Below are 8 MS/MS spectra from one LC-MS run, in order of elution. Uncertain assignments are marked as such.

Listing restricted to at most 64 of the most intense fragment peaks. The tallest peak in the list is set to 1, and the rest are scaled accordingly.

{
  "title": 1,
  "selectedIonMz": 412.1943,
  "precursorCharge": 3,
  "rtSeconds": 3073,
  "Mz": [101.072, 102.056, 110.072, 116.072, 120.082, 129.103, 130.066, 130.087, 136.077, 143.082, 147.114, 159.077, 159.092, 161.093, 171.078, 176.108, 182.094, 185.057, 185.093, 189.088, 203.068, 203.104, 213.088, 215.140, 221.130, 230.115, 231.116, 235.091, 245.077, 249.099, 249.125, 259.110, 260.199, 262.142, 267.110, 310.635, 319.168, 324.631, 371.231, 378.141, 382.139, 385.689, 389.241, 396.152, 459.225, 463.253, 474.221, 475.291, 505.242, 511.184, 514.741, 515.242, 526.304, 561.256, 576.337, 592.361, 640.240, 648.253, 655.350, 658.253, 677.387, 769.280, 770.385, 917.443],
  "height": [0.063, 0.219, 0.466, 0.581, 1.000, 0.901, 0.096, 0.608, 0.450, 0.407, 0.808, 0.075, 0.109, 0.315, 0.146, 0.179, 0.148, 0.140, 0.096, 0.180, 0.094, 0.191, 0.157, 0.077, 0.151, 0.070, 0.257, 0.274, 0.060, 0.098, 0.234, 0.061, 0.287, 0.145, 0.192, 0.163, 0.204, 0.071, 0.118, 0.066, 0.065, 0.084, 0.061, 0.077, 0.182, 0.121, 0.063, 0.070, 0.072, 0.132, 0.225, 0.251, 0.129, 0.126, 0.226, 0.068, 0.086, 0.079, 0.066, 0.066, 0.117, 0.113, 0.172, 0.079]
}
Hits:
1. STEFN(+0.98)EHELK - high, 99%
Fragment ions: imm(F) 120.082, y1-H2O 129.103, y1 147.114, y1-NH3 130.087, imm(H) 110.072, a2 161.093, y2 260.199, y8-H2O^2 isotope 515.242, y8-H2O^2 514.741, imm(E) 102.056, y5-H2O^2 319.168, y7^2 459.225, b2 189.088, b2-H2O 171.078, internal N(+0.98)EHE 511.184, y4 526.304, y3-H2O 371.231, y6^2 385.689, y7 917.443, internal EHE 396.152, internal EHE-H2O 378.141, y5 655.350, internal N(+0.98)EH 382.139, y3 389.241

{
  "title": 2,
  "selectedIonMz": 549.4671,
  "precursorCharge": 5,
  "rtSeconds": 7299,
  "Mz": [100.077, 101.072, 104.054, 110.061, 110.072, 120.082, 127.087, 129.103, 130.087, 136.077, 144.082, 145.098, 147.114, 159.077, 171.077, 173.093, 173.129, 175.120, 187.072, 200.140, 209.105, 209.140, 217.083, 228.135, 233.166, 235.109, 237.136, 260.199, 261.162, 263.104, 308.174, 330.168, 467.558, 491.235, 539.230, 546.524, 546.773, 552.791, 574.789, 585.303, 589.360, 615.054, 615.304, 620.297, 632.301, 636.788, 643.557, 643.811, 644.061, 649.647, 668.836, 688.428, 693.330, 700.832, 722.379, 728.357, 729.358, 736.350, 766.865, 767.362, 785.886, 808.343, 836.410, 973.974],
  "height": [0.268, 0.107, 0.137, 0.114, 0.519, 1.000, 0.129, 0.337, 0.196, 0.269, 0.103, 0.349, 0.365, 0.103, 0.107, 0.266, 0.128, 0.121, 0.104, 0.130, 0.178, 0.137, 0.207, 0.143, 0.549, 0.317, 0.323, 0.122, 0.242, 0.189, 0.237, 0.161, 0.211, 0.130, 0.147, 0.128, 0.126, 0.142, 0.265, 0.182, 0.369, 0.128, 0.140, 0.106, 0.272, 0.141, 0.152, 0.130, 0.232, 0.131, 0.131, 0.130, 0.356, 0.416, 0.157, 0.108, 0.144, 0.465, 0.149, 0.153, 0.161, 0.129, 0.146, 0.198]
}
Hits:
1. ATDAMAHVAGFTVAHDVSARDWQMR - fairly high, 90%
Fragment ions: imm(F) 120.082, imm(H) 110.072, y12^2 736.350, y11^2 700.832, a2 145.098, y10^2 632.301, b2 173.093, y9^2 574.789, internal AHV 308.174, y11^3 467.558, y17^2 973.974, y13^2 785.886, y14^2 836.410, internal VAG 228.135, imm(M) 104.054, y17^3 649.647, y12^3 491.235, y1 175.120, y19^3 728.357, imm(Q) 101.072, y4 620.297

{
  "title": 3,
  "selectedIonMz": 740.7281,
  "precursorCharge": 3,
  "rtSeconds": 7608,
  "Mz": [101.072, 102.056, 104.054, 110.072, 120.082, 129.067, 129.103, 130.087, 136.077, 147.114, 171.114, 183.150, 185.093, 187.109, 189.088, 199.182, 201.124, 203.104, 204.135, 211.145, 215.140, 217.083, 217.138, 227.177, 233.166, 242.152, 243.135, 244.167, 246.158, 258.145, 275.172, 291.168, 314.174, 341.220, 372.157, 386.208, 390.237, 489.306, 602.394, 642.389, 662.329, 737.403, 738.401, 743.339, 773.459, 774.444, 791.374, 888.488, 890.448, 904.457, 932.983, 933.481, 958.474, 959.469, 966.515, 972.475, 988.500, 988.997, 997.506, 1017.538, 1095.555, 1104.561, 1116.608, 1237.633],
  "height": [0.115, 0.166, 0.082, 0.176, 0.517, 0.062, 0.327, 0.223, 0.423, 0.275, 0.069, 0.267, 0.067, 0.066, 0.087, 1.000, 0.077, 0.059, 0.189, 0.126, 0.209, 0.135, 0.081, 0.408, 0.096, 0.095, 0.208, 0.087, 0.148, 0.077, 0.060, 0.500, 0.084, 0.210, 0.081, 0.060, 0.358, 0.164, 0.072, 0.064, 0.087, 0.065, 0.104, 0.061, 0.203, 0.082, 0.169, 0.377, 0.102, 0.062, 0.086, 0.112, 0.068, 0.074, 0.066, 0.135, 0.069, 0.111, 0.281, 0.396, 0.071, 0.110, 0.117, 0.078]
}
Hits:
1. LLEASRAFEVSEN(+0.98)GNLVVSGK - fairly high, 95%
2. LLEASRAFEVSENGN(+0.98)LVVSGK - very low, 5%
Same sequence; the site is what is uncertain.
Fragment ions (first sequence): a2 199.182, imm(F) 120.082, y3 291.168, b2 227.177, b9 1017.538, b8 888.488, y4 390.237, y1-H2O 129.103, y19^2 997.506, y1 147.114, y1-NH3 130.087, internal LE-CO 215.140, internal LE 243.135, y8 773.459, y2 204.135, imm(E) 102.056, y5 489.306, internal SE 217.083, b10 1116.608, y18^2 isotope 933.481, y19-NH3^2 988.997, y11 1104.561, internal SE-CO 189.088, y18^2 932.983, internal LEA 314.174, y6 602.394, y19-H2O^2 988.500, y2-NH3 187.109

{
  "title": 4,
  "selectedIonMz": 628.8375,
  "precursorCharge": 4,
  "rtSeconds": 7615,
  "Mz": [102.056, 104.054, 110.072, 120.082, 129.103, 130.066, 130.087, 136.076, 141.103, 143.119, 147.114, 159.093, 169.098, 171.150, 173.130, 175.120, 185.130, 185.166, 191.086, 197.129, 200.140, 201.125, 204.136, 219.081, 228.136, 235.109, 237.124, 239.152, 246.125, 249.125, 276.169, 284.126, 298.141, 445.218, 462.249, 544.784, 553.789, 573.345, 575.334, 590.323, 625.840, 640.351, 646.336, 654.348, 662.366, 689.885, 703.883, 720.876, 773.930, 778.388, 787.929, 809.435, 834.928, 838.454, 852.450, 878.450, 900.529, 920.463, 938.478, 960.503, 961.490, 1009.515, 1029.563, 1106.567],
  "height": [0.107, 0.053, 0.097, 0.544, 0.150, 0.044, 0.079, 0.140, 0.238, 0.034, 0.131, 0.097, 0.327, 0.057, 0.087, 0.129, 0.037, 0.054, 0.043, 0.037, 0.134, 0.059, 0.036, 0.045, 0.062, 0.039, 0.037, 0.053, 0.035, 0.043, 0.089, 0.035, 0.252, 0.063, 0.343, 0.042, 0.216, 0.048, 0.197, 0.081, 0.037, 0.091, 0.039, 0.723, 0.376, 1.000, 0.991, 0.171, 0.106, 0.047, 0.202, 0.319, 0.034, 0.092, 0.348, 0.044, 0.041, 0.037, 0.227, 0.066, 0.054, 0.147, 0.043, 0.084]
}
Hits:
1. VRAGGPGLERGEAGVPAEFSIWTR - high, 99%
Fragment ions: b15^2 703.883, b14^2 654.348, imm(F) 120.082, y5 662.366, b18^2 852.450, y3 462.249, internal PA 169.098, y6 809.435, internal PAE 298.141, internal PA-CO 141.103, y7 938.478, y9^2 553.789, b17^2 787.929, y4 575.334, y8 1009.515, y1 175.120, imm(E) 102.056, imm(W) 159.093, y2 276.169, internal SI-CO 173.130, y9 1106.567, b12^2 590.323, b20-H2O^2 960.503, y3-NH3 445.218, internal AGV 228.136, internal SI 201.125, b2-NH3 239.152, y9-H2O^2 544.784, internal FS 235.109, internal VP 197.129, y7-H2O 920.463, b13^2 625.840

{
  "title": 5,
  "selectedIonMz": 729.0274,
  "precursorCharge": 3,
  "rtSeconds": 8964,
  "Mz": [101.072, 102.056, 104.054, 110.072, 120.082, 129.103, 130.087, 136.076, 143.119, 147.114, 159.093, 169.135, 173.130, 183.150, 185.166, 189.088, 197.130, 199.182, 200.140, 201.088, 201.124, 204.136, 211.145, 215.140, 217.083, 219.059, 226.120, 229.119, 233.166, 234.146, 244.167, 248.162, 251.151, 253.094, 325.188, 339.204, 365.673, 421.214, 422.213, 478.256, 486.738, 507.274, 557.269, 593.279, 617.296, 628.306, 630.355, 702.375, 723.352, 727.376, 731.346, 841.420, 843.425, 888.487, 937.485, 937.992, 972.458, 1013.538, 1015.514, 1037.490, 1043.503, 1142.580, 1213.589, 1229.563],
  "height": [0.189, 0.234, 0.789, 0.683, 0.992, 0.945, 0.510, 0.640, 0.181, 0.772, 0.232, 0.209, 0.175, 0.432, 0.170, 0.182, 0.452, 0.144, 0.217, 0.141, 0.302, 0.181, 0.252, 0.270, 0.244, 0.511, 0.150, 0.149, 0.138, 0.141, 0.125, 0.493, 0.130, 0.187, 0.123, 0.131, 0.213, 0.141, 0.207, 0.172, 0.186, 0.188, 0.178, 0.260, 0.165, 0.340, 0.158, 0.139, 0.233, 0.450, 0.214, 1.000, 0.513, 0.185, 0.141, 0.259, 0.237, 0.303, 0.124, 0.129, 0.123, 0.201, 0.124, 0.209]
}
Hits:
1. (+43.01)-ERVEAVNMAEGIIHDTETK - high, 99%
Fragment ions: b7 841.420, y1-H2O 129.103, imm(M) 104.054, y1 147.114, imm(H) 110.072, y7 843.425, y1-NH3 130.087, y2 248.162, b6 727.376, b5 628.306, y9 1013.538, internal VE-CO 201.124, y5 593.279, internal DT 217.083, b8 972.458, imm(E) 102.056, prec-NH3^3 723.352, y6^2 365.673, b11 1229.563, y7^2 422.213, y10 1142.580, y9^2 507.274, internal HD 253.094, b8^2 486.738, internal DT-CO 189.088, b4 557.269, y4 478.256, internal VE 229.119, internal EA 201.088, b7^2 421.214, internal IH 251.151, b9 1043.503

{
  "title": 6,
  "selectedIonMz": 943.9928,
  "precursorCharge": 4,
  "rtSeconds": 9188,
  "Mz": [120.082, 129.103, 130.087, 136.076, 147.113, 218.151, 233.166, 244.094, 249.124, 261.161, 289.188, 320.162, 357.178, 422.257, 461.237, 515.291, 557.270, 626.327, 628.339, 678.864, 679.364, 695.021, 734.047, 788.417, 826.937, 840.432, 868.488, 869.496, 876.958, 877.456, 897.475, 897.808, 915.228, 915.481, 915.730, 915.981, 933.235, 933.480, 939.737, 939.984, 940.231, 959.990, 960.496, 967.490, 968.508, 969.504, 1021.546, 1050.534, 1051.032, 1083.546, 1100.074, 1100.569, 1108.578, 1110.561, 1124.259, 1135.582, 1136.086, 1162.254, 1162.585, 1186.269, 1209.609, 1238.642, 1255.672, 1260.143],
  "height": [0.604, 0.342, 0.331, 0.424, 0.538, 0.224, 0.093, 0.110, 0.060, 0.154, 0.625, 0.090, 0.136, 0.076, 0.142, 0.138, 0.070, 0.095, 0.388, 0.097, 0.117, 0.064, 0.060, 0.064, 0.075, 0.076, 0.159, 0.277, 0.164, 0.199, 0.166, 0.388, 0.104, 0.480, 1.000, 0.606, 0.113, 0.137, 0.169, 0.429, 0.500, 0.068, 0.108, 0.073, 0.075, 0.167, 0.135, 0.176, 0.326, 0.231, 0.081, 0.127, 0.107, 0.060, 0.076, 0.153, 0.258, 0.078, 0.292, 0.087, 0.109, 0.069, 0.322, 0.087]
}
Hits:
1. N(+0.98)GRVEIIANDQGNRITPSYVAFTPEGERLIGDAAK - fairly high, 90%
Fragment ions: y3 289.188, imm(F) 120.082, y1 147.113, prec-NH3^4 2nd isotope 940.231, prec-NH3^4 isotope 939.984, imm(Y) 136.076, y12^2 628.339, y25^3 isotope 897.808, y1-H2O 129.103, y1-NH3 130.087, b19^2 isotope 1051.032, y12 1255.672, b32^3 isotope 1162.585, b21^2 isotope 1136.086, b10 1083.546, y2 218.151, b16^2 isotope 877.456, b19^2 1050.534, prec-NH3^4 939.737, y25^3 897.475, b16^2 876.958, b21^2 1135.582, y5 461.237, y10^2 515.291, internal IGDA 357.178, b20^2 isotope 1100.569, y13^2 isotope 679.364, internal DQ 244.094, b34^3 1209.609, b18-NH3^2 960.496, y34^4 915.228, y13^2 678.864, internal AFT 320.162, b20^2 1100.074, b32^3 1162.254, y8^2 422.257, b5 557.270, y12-NH3 1238.642, b18-H2O^2 959.990, internal FT 249.124

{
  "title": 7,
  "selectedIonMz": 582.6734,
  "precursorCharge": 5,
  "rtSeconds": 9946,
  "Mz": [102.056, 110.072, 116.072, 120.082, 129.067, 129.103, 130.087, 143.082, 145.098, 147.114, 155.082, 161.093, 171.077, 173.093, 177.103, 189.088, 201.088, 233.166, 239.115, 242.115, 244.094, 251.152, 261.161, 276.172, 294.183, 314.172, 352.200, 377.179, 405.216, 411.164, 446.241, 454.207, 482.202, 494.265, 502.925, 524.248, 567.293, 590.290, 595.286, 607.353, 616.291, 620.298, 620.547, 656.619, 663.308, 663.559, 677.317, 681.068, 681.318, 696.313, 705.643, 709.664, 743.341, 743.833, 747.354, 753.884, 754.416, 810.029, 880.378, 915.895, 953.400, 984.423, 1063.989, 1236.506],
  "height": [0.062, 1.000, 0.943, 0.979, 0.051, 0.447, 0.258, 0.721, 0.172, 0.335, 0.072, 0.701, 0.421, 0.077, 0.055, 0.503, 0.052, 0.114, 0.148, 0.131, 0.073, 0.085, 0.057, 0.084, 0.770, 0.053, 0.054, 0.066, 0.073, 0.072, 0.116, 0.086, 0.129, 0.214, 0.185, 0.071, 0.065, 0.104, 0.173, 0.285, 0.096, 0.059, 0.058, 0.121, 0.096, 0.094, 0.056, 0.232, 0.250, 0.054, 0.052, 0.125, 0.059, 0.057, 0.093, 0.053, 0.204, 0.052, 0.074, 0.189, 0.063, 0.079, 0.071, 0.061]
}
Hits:
1. STAGDTHLGGEDFDNRMVN(+0.98)HFIAEFK - low, 50%
2. STAGDTHLGGEDFDN(+0.98)RMVNHFIAEFK - low, 40%
Same sequence; the site is what is uncertain.
Fragment ions (first sequence): imm(H) 110.072, imm(F) 120.082, y2 294.183, a2 161.093, b2 189.088, y1-H2O 129.103, b2-H2O 171.077, y1 147.114, y5 607.353, y1-NH3 130.087, y4 494.265, y6 754.416, y12^3 502.925, internal TA-CO 145.098, internal TH 239.115, b3-H2O 242.115, y18^3 709.664, y7^2 446.241, internal FI-CO 233.166, y14^3 590.290, y19^3 747.354, internal HL 251.152, y2-H2O 276.172, internal TA 173.093, y3-H2O 405.216, internal AGD 244.094, internal GDTH 411.164, internal TA-H2O 155.082, y18^2 1063.989, imm(E) 102.056, internal FI 261.161, internal THL 352.200, y12^2 753.884, internal IAE 314.172, internal AE 201.088, internal AG 129.067

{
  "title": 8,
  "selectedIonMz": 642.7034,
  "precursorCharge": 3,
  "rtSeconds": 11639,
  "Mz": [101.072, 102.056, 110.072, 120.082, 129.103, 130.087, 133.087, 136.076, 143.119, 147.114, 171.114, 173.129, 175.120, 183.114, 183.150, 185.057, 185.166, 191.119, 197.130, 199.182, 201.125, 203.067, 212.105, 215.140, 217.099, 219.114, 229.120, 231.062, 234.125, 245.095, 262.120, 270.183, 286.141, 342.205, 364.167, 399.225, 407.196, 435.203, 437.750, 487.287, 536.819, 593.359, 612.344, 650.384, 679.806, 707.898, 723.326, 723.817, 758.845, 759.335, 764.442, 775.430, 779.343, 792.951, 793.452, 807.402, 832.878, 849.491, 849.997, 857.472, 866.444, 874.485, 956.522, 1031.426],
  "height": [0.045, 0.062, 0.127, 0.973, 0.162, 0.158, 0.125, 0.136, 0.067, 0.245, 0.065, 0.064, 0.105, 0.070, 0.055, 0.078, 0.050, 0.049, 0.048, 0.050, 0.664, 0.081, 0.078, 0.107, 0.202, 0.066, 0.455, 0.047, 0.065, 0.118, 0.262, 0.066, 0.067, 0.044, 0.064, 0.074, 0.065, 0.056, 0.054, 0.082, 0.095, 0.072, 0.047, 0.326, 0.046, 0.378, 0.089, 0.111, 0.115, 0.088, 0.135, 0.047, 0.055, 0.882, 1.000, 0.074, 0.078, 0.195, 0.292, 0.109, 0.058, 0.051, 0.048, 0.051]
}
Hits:
1. DLIGIDNLVVPGREFIR - high, 99%
Fragment ions: y14^2 isotope 793.452, imm(F) 120.082, y14^2 792.951, a2 201.125, b2 229.120, y12^2 707.898, y11^2 650.384, y15^2 isotope 849.997, y15^2 849.491, y13^2 764.442, y7-NH3 857.472, y1 175.120, y9^2 536.819, y8^2 487.287, b4 399.225, y10^2 593.359, internal GID 286.141, internal IG-CO 143.119, internal IG 171.114, imm(E) 102.056, y7^2 437.750, y7 874.485, internal VP 197.130, b3 342.205

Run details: Species: Homo sapiens. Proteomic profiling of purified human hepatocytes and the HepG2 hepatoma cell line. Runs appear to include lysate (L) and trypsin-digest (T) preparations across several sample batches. Sample details: method: Q Exactive, LC-MS/MS. The proteins were cleaved with trypsin. Fragmentation was carried out by HCD.